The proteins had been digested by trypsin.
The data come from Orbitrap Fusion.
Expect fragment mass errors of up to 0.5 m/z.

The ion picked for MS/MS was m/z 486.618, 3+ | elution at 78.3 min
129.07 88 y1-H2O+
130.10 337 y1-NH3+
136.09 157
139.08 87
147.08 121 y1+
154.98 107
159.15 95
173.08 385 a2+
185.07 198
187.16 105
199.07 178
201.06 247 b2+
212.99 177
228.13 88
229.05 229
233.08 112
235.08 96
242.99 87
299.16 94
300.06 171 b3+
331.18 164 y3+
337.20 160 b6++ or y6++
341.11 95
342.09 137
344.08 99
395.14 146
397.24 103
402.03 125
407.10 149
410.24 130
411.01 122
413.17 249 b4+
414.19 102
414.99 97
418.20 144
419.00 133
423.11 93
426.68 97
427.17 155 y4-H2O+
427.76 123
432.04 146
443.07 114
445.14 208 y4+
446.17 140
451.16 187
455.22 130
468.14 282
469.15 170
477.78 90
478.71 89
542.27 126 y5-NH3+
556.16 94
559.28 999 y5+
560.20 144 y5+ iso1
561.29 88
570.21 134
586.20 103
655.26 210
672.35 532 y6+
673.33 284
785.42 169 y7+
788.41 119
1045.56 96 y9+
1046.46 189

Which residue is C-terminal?
Lysine (K).

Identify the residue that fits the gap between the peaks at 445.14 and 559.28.
The step is 114.14; asparagine (N) has residue mass 114.04 and matches it.

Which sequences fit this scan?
{"TVVIMELINNIAK": "confident"}

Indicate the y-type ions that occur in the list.
y1, y3, y4, y5, y6, y7 and y9.

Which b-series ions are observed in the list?
b2, b3 and b4.